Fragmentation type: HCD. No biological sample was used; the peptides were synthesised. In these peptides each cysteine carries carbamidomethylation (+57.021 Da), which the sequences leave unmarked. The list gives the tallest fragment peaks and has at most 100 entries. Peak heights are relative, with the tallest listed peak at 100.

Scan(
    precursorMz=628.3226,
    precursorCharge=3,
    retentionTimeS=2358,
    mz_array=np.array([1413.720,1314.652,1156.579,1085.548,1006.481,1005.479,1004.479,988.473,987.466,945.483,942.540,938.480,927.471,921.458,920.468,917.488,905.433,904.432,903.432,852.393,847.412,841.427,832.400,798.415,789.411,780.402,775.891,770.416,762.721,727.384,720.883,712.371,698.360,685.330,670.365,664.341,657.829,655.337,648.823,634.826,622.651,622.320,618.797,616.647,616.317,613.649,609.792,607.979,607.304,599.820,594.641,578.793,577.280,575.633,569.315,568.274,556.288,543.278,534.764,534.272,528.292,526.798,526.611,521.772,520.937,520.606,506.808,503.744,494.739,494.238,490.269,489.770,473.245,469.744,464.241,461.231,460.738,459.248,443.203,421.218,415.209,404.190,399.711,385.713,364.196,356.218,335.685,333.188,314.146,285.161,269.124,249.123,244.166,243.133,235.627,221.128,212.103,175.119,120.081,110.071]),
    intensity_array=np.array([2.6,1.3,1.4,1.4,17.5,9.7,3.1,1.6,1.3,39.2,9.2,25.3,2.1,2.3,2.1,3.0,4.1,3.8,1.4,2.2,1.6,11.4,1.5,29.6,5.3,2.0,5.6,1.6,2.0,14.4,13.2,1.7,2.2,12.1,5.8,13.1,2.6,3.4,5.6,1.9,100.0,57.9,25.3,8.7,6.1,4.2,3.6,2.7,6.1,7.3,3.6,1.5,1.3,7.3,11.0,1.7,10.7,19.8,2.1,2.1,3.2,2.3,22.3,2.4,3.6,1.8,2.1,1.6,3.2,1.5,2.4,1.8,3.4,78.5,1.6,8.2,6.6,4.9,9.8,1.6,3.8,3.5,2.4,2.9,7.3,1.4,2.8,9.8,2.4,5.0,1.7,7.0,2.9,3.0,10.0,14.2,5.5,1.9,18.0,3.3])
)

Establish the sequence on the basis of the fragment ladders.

Taking the precursor at m/z 628.3226 with its charge of 3+, we get a neutral mass of 1881.946 Da.

y series read C-terminus first; origin at water plus a proton (19.018):
y1 175.119: +156.101 = R
y3 333.188: +158.069 = a gap consistent with A + S, or G + T
y5 569.315: +236.127 = a gap consistent with H + V
y6 670.365: +101.050 = T
y7 727.384: +57.019 = G
y8 841.427: +114.043 = N
y9 938.480: +97.053 = P
y10 1085.548: +147.068 = F
MH+ exceeds the last y ion by 797.41, corresponding to an open gap

From the N-terminus, the b series, with one proton (1.007) as its origin:
b? 443.203: +442.196 = an open gap
b? 556.288: +113.085 = L/I
b? 685.330: +129.042 = E
b? 798.415: +113.085 = L/I
b? 945.483: +147.068 = F
b? 1156.579: +211.096 = a gap consistent with N + P
b? 1314.652: +158.073 = a gap consistent with A + S, or G + T
b? 1413.720: +99.068 = V

Given the precursor mass, the b ion at 1413.720 and the y ion at 333.188 break bonds that are 137.05 apart: H

From these steps alone: <gap 442.196>LELFPNGTVH<gap 158.069>R. Read L as L or I.

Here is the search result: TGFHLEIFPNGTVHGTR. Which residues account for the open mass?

The gap of 442.196 is TGFH, calculated 442.196.
The gap of 158.069 is GT, calculated 158.069.
Total: 1881.949 Da calculated, 1881.946 Da from the precursor.

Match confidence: near certain
Annotated peaks: 175.119 is y1 | 333.188 is y3 | 235.627 is y4²⁺ | 569.315 is y5 | 285.161 is y5²⁺ | 670.365 is y6 | 335.685 is y6²⁺ | 727.384 is y7 | 364.196 is y7²⁺ | 841.427 is y8 | 421.218 is y8²⁺ | 938.480 is y9 | 469.744 is y9²⁺ | 1085.548 is y10 | 543.278 is y10²⁺ | 599.820 is y11²⁺ | 664.341 is y12²⁺ | 720.883 is y13²⁺ | 789.411 is y14²⁺ | 526.611 is y14³⁺ | 575.633 is y15³⁺ | 594.641 is y16³⁺ | 443.203 is b4 | 556.288 is b5 | 685.330 is b6 | 798.415 is b7 | 399.711 is b7²⁺ | 945.483 is b8 | 473.245 is b8²⁺ | 521.772 is b9²⁺ | 1156.579 is b10 | 578.793 is b10²⁺ | 607.304 is b11²⁺ | 1314.652 is b12 | 657.829 is b12²⁺ | 1413.720 is b13 | 775.891 is b14²⁺ | 920.468 is y9-H2O | 921.458 is y9-NH3 | 460.738 is y9-H2O²⁺ | 461.231 is y9-NH3²⁺ | 534.272 is y10-H2O²⁺ | 534.764 is y10-NH3²⁺ | 655.337 is y12-H2O²⁺ | 712.371 is y13-NH3²⁺ | 780.402 is b7-H2O | 927.471 is b8-H2O | 464.241 is b8-H2O²⁺ | 648.823 is b12-H2O²⁺ | 698.360 is b13-H2O²⁺ | 415.209 is a4 | 528.292 is a5 | 770.416 is a7 | 917.488 is a8 | 622.320 is p-H2O³⁺ | 622.651 is p-NH3³⁺ | 212.103 is internal PN | 243.133 is internal LE | 269.124 is internal PNG | 356.218 is internal LEI | 110.071 is imm(H) | 120.081 is imm(F)